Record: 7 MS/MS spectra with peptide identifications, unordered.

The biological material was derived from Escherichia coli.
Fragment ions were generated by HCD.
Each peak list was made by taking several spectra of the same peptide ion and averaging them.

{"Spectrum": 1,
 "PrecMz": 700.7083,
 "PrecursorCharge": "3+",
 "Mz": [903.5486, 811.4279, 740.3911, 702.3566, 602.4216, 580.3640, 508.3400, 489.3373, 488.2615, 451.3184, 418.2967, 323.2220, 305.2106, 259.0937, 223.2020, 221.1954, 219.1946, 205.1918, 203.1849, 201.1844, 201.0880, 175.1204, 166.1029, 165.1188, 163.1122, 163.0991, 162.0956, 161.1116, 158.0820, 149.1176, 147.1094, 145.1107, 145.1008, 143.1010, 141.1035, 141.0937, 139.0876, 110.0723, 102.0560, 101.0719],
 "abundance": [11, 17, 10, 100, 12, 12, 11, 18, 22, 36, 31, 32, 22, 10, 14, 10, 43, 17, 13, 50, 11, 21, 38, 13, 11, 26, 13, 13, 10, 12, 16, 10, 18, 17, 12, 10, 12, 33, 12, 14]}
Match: [iTRAQ8plex]-IALSVDN[Deamidated]AAEAC[Carbamidomethyl]EK[iTRAQ8plex], almost certain, 99%
Modified residues: an iTRAQ 8-plex tag on the N-terminus, deamidation on N7, carbamidomethylation on C12 and an iTRAQ 8-plex tag on K14
Formula: C75[13C]14H150N22[15N]2O31S
Order not fixed by the main ion series: S4-D6, N7-E10
Matched peaks: 102.0560 (imm(E)); 305.2106 (cleaved tag); 418.2967 (b1); 451.3184 (y1); 489.3373 (b2); 580.3640 (y2); 602.4216 (b3); 740.3911 (y3); 811.4279 (y4); 903.5486 (b6)

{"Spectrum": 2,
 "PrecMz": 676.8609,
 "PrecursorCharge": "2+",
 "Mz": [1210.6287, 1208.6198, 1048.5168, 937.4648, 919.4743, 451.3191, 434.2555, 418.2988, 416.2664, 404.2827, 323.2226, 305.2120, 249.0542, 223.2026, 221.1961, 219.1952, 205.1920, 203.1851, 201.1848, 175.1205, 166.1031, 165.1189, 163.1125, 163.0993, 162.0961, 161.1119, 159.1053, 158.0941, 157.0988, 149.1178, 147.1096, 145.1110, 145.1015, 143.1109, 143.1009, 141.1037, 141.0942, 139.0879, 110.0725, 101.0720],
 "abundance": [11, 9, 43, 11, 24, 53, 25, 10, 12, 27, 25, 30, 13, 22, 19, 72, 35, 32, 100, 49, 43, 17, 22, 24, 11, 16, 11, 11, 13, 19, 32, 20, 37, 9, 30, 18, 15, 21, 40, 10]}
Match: [iTRAQ8plex]-ETMAAELQR, highly likely, 90%
Modified residues: an iTRAQ 8-plex tag on the N-terminus
Formula: C49[13C]7H97N16[15N]O19S
Order not fixed by the main ion series: T2-E6, L7-Q8
Matched peaks: 101.0720 (imm(Q)); 158.0941 (y1-NH3); 175.1205 (y1); 305.2120 (cleaved tag); 416.2664 (y3); 434.2555 (b1); 919.4743 (y8); 937.4648 (b6)

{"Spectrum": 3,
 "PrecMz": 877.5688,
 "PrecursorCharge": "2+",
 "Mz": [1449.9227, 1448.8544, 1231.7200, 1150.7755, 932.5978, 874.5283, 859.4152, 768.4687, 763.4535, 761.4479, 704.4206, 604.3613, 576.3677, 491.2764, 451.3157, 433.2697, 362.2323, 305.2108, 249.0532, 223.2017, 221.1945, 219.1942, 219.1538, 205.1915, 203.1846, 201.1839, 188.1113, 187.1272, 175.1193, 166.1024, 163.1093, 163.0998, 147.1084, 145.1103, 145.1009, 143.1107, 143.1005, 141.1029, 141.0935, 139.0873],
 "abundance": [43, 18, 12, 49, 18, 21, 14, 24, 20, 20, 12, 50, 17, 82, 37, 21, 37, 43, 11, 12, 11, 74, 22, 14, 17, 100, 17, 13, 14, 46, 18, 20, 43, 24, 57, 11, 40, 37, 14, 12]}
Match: [iTRAQ8plex]-GEIPGLK[iTRAQ8plex]K[iTRAQ8plex], almost certain, 99%
Modified residues: an iTRAQ 8-plex tag on the N-terminus, an iTRAQ 8-plex tag on K7 and an iTRAQ 8-plex tag on K8
Formula: C59[13C]21H140N19[15N]3O20
Order not fixed by the main ion series: P4-K7
Matched peaks: 305.2108 (cleaved tag); 362.2323 (b1); 451.3157 (y1); 491.2764 (b2); 576.3677 (a3); 604.3613 (b3); 1150.7755 (y5)

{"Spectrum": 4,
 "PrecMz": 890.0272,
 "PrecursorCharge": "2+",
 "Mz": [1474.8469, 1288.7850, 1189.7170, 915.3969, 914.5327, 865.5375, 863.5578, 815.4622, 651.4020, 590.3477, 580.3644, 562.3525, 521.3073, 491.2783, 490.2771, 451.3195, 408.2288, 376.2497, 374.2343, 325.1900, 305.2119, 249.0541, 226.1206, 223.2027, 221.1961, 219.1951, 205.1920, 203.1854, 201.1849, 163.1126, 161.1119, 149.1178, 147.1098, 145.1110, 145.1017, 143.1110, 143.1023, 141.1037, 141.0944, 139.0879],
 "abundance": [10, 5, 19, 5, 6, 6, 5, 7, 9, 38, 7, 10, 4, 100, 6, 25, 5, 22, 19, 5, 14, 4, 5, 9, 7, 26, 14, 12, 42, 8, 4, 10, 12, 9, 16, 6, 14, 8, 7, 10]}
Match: [iTRAQ8plex]-ADVPAGVTLAEK[iTRAQ8plex], almost certain, 99%
Modified residues: an iTRAQ 8-plex tag on the N-terminus and an iTRAQ 8-plex tag on K12
Formula: C65[13C]14H135N19[15N]2O24
Order not fixed by the main ion series: P4-G6, T8-L9
Matched peaks: 226.1206 (int(PAG)); 305.2119 (cleaved tag); 325.1900 (int(VPAG)); 376.2497 (b1); 451.3195 (y1); 491.2783 (b2); 562.3525 (a3); 580.3644 (y2); 590.3477 (b3); 651.4020 (y3); 815.4622 (b6); 865.5375 (y5); 914.5327 (b7); 1189.7170 (y9); 1288.7850 (y10)

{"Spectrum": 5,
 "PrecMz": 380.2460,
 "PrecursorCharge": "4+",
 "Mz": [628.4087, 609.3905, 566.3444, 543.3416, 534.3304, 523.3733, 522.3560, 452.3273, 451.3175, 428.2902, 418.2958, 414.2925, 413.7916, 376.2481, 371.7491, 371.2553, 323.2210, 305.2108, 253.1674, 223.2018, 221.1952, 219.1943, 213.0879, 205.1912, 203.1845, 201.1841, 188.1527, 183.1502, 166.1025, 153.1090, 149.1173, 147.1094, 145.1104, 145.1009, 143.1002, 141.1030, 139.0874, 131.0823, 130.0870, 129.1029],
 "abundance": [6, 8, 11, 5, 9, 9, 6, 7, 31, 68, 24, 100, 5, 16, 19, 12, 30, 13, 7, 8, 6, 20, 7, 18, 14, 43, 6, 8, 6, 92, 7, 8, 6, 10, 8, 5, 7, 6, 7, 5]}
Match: [iTRAQ8plex]-ALRPLPDK[iTRAQ8plex], almost certain, 99%
Modified residues: an iTRAQ 8-plex tag on the N-terminus and an iTRAQ 8-plex tag on K8
Formula: C55[13C]14H120N18[15N]2O17
Order not fixed by the main ion series: L2-R3
Matched peaks: 305.2108 (cleaved tag); 323.2210 (b3(2+)); 371.7491 (b4(2+)); 376.2481 (b1); 428.2902 (b5(2+)); 451.3175 (y1); 452.3273 (y1 13C); 534.3304 (b7(2+)); 566.3444 (y2); 628.4087 (b3-NH3)

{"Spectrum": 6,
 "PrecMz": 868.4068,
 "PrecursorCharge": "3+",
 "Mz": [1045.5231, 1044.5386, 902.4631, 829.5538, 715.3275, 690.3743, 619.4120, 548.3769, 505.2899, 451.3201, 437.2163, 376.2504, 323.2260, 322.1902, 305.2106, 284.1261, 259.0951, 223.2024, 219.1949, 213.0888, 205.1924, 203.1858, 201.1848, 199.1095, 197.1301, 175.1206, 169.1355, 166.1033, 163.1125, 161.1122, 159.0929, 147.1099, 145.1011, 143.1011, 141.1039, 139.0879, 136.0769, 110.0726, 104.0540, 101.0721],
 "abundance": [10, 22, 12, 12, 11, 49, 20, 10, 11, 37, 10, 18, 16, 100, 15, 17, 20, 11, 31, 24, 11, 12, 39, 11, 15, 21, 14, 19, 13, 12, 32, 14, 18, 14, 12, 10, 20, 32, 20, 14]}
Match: [iTRAQ8plex]-AEGQPDAAMEDGDALIFMN[Deamidated]FR, highly likely, 90%
Modified residues: an iTRAQ 8-plex tag on the N-terminus and deamidation on N19
Formula: C105[13C]7H171N28[15N]O38S2
Order not fixed by the main ion series: G3-Q4, P5-D6, M9-I16, F17-M18
Matched peaks: 101.0721 (imm(Q)); 104.0540 (imm(M)); 175.1206 (y1); 284.1261 (int(PDA)); 305.2106 (cleaved tag); 322.1902 (y2); 376.2504 (b1); 437.2163 (y3); 505.2899 (b2); 690.3743 (b4); 715.3275 (y5); 902.4631 (b6); 1044.5386 (b8)

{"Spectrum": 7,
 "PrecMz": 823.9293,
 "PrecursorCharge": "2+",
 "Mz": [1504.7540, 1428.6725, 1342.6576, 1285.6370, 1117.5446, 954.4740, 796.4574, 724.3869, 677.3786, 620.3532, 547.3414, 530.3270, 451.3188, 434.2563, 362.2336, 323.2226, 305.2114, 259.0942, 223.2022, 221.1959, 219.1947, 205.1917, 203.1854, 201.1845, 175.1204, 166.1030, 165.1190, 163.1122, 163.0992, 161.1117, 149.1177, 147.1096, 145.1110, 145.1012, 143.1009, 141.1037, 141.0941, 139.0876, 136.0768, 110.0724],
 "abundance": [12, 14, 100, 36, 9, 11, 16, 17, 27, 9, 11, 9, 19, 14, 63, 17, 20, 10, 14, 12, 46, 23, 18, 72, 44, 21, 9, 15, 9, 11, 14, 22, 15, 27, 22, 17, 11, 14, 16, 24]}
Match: [iTRAQ8plex]-GPAYTEMSLFAR, highly likely, 90%
Modified residues: an iTRAQ 8-plex tag on the N-terminus
Formula: C67[13C]7H115N18[15N]O21S
Order not fixed by the main ion series: P2-A3, T5-E6, M7-A11
Matched peaks: 136.0768 (imm(Y)); 175.1204 (y1); 305.2114 (cleaved tag); 362.2336 (b1); 530.3270 (b3); 724.3869 (y6); 954.4740 (y8); 1117.5446 (y9); 1285.6370 (y11)